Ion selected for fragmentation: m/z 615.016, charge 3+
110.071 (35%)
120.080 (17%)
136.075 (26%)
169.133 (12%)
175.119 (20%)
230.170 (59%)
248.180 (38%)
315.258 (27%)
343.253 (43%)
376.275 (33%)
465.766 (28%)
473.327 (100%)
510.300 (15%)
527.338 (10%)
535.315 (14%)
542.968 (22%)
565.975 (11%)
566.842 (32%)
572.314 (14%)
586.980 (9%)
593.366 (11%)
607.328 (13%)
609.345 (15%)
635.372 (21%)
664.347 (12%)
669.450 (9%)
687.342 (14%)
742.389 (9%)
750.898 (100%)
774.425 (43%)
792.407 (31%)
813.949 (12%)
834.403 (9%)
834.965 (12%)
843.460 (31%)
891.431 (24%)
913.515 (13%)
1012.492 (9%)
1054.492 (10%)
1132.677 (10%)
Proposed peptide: (+229.16)-IPSISADRPGFLANR
Certainty: high
Explained intensity: 42%; Bonds covered: 5 of 14; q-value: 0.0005; Taxon: Chaetomium thermophilum
Peaks accounted for: {"F immonium": 120.080, "y1": 175.119, "cleaved tag": 230.170, "a1": 315.258, "b1": 343.253, "y8++": 465.766, "b3": 527.338, "b8++": 535.315, "parent-NH3+++": 609.345, "y14-NH3++": 742.389, "y14++": 750.898, "y7": 774.425, "b14++": 834.965, "b7": 913.515}

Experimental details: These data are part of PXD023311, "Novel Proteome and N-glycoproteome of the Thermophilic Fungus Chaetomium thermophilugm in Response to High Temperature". The biological source of the sample is Thermochaetoides thermophila. The sample: strain: CGMCC 3.17990; material: mycelium; medium: CCM medium; time: 3 days growth; temperature: 30, 50 and 55 °C mixed in one TMT set; fraction: 16. The peptides come from proteins digested with trypsin. The measurements used Q Exactive Plus as the mass spectrometer and HCD for fragmentation.